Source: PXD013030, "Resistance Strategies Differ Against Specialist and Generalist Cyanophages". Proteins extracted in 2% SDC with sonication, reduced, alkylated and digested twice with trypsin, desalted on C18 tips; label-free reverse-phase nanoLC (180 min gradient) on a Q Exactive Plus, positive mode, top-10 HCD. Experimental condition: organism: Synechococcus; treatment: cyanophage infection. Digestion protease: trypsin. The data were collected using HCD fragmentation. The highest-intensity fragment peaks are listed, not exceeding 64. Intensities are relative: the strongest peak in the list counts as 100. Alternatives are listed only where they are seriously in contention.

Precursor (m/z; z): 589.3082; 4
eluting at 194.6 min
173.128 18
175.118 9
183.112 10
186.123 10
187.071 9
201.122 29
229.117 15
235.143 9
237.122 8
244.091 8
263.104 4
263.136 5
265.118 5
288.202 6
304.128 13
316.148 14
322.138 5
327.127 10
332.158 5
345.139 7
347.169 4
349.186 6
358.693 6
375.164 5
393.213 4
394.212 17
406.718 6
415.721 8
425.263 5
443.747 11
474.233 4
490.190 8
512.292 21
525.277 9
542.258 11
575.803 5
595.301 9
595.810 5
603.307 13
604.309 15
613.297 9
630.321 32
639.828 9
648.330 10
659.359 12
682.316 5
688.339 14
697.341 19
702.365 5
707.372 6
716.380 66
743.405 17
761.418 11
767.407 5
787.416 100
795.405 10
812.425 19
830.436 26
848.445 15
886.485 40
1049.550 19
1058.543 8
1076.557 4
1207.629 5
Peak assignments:
| m/z | ion |
|---|---|
| 175.118 | y1 +R |
| 288.202 | y2 +L |
| 425.263 | y3 +H |
| 512.292 | y4 +S |
| 659.359 | y5 +F |
| 716.380 | y6 +G |
| 358.693 | y6^2 |
| 787.416 | y7 +A |
| 394.212 | y7^2 |
| 886.485 | y8 +V |
| 443.747 | y8^2 |
| 1049.550 | y9 +Y |
| 525.277 | y9^2 |
| 575.803 | y10^2 +T |
| 1207.629 | y11 +G |
| 604.309 | y11^2 |
| 639.828 | y12^2 +A |
| 697.341 | y13^2 +D |
| 229.117 | b2 +EV |
| 648.330 | b5 +YK(cam)A |
| 761.418 | b6 +L |
| 848.445 | b7 +S |
| 1076.557 | b9 +ID |
| 595.301 | y11-18^2 |
| 688.339 | y13-18^2 |
| 630.321 | b5-18 |
| 743.405 | b6-18 |
| 830.436 | b7-18 |
| 415.721 | b7-18^2 |
| 1058.543 | b9-18 |
| 201.122 | a2 |
| 187.071 | int(DA) |
| 235.143 | int(VY-28) |
| 237.122 | int(TY-28) |
| 244.091 | int(DAG) |
| 263.136 | int(VY) |
| 265.118 | int(TY) |
| 304.128 | int(GTY-18) |
| 316.148 | int(SID) |
| 322.138 | int(GTY) |
| 345.139 | int(DAGT) |
| 349.186 | int(YK(cam)) |
Call: EVYK(cam)ALSIDAGTYVAGFSHLR (0.55); or (cam)-EVYKALSIDAGTYVAGFSHLR (0.10); or something else (0.35)
Same sequence; the site is what is uncertain.